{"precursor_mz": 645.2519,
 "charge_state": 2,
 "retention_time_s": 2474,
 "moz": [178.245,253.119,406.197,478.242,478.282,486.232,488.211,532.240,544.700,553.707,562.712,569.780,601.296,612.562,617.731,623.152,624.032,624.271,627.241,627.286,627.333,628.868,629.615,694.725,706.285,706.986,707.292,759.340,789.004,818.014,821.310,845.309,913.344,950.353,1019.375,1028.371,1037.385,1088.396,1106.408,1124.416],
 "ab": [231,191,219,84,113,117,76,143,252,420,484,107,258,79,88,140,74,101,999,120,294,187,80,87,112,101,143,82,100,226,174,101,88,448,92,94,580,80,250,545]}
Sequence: YFHEEDESSF (99%)
Molecular formula: C58H72N12O22 | Precursor mass error: +0.6 ppm | Cleavages seen: 5 of 9 | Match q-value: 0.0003 | Protein: Eukaryotic translation initiation factor 3 subunit D (EIF3D, O15371) | Protein positions: 71-80 | Species: Homo sapiens | Order not fixed by the main ion series: Y1-E5
Annotation: 253.119: y2 +SF; 706.285: b5; 821.310: b6 +D; 950.353: b7 +E; 1037.385: b8 +S; 1124.416: b9 +S; 562.712: b9^2+; 1019.375: b8-H2O; 1106.408: b9-H2O; 553.707: b9-H2O^2+

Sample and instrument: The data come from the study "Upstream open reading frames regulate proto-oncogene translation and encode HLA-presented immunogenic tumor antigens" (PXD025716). The sample under study is from Homo sapiens. Conditions of this sample: material: CD34-enriched hematopoietic progenitor cells from mobilized blood; clinical group: benign (no hematological malignancy); extract: HLA class I peptides (W6/32 immunoaffinity); method: nano-LC-MS/MS, Orbitrap Fusion Lumos, CID, positive. Measurement was carried out with no protease digestion. Tandem mass spectra were obtained by CID.